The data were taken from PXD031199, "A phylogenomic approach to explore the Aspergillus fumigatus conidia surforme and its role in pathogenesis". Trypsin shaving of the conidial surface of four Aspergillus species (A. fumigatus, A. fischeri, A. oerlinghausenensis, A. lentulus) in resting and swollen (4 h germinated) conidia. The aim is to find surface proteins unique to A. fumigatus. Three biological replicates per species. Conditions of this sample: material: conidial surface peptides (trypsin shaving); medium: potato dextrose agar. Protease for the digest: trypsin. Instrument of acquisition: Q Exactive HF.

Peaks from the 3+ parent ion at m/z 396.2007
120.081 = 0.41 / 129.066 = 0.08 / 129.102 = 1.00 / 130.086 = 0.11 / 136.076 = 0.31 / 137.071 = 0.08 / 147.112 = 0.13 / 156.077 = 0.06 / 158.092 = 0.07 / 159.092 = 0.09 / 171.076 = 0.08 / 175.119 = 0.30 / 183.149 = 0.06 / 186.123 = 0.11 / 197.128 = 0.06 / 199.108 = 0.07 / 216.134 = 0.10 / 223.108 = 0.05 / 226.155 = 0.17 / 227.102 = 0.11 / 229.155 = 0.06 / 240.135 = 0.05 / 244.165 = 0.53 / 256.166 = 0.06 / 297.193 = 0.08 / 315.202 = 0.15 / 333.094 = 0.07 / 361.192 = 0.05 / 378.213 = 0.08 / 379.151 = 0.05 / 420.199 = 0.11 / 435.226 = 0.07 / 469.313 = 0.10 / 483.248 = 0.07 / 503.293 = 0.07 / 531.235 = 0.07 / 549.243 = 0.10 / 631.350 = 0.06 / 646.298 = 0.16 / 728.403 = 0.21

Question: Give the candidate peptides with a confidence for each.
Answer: SKVPEPENMR
P(correct): 0.99

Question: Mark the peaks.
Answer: 175.12 y1+, 646.30 y5+, 315.20 b3+, 420.20 y3+, 549.24 y4+, 216.13 b2+, 297.19 b3-H2O+, 199.11 b2-NH3+, 158.09 y1-NH3+, 531.24 y4-H2O+